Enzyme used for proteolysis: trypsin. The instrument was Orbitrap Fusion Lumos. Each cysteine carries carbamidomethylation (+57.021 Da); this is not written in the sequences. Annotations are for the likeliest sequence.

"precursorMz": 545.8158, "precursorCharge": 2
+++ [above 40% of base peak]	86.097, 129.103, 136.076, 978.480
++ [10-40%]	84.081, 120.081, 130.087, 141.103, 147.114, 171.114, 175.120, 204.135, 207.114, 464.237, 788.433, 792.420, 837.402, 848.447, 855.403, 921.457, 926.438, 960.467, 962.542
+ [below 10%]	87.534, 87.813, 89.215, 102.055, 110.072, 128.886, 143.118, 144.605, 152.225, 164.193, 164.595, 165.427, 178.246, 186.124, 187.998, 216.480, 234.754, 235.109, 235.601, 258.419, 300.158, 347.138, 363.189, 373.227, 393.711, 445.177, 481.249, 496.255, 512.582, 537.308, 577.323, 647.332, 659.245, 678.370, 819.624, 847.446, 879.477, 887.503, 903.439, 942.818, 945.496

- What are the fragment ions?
  147.114 = y1+ +K, 204.135 = y2+ +G, 792.420 = y8+, 962.542 = y10+ +GL, 186.124 = b2+ +KG, 788.433 = b8+, 887.503 = b9+ +V, 129.103 = y1-H2O+, 130.087 = y1-NH3+, 945.496 = y10-NH3+, 537.308 = prec-NH3++, 84.081 = imm K-NH3, 86.097 = imm L/I, 102.055 = imm E, 120.081 = imm F

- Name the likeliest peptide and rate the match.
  {"KGLGGFEVVGK": "very high"}

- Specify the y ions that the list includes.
  y1, y2, y8 and y10.

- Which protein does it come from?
  Outer membrane protein beta-barrel domain-containing protein (PIOMA14_I_0233, A0A0T7AN07), residues 87 to 97 (not unique: other genes encoding it, 2).